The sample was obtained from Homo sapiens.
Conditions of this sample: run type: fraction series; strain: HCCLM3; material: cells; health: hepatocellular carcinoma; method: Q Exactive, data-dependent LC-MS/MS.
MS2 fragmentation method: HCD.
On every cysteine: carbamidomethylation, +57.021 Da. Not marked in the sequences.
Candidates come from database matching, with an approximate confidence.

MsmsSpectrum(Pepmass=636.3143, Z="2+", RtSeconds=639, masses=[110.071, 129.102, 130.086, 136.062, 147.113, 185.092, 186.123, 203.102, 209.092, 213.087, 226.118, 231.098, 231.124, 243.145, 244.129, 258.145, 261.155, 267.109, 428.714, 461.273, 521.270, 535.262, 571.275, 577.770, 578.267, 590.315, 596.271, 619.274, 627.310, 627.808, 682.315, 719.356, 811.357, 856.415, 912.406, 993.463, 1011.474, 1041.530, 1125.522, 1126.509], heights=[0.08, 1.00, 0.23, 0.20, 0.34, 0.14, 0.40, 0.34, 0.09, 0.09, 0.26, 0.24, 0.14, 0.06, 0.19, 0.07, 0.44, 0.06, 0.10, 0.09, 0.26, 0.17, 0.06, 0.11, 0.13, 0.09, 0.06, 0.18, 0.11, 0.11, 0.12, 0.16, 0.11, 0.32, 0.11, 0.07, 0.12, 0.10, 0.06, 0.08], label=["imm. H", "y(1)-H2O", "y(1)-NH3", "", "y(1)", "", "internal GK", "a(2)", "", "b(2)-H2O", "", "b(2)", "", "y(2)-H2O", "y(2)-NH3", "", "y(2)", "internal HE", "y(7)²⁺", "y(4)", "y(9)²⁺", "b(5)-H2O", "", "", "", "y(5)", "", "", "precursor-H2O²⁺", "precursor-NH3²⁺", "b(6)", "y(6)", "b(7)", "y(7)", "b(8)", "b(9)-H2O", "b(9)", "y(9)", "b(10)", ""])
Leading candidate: TEGKHEETVNK
Confidence in the match: firm, 99%
Lower-ranked matches: nothing close
Mods: none; Calculated mass: 1270.6153 Da; Precursor error: -1.0 ppm; Bond coverage: 8 of 10; Species: Homo sapiens